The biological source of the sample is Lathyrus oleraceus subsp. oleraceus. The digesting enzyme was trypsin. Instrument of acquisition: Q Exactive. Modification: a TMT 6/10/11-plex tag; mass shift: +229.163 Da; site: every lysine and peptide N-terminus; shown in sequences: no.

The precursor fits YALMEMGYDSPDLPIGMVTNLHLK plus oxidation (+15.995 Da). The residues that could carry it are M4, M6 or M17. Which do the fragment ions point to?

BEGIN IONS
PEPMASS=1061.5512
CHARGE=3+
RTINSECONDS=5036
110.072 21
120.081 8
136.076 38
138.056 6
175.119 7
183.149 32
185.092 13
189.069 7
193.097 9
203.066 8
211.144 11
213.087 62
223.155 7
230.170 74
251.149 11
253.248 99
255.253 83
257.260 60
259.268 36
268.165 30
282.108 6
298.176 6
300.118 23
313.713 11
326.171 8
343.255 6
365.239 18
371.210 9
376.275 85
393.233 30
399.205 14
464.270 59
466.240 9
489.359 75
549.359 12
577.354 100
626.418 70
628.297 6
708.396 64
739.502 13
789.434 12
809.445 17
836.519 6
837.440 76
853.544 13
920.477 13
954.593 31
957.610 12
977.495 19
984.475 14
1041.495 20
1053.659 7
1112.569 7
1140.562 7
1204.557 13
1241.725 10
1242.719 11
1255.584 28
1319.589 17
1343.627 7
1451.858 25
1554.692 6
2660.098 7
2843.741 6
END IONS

The peptide is YALMEM(+15.99)GYDSPDLPIGMVTNLHLK, with the modification on M6. Evidence: b4 at 708.396 and b5 at 837.440. Fits M6. Does not fit M4. Judged by b7 at 1041.495, b9 at 1319.589 and y11 at 1451.858, the fit is to M6 and not to M17.

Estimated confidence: 0.99
Marked peaks: 110.072 is imm. H, 136.076 is imm. Y, 183.149 is LP-28 internal, 185.092 is SP internal, 189.069 is GM internal, 203.066 is DS internal, 211.144 is LP internal, 213.087 is PD internal, 223.155 is LH-28 internal, 230.170 is cleaved tag, 251.149 is LH internal, 268.165 is PIG internal, 282.108 is DSP-18 internal, 300.118 is DSP internal, 313.713 is y3(2+), 326.171 is PDL internal, 365.239 is a1, 376.275 is y1, 393.233 is b1, 399.205 is PIGM internal, 464.270 is b2, 466.240 is TNLH internal, 489.359 is y2, 549.359 is a3, 577.354 is b3, 626.418 is y3, 708.396 is b4, 739.502 is y4, 809.445 is a5, 836.519 is y5-17, 837.440 is b5, 853.544 is y5, 920.477 is b6-64, 954.593 is y6, 977.495 is b7-64, 984.475 is b6, 1041.495 is b7, 1053.659 is y7, 1140.562 is b8-64, 1204.557 is b8, 1241.725 is y9, 1242.719 is y9 13C, 1255.584 is b9-64, 1319.589 is b9, 1451.858 is y11, 1554.692 is b12-64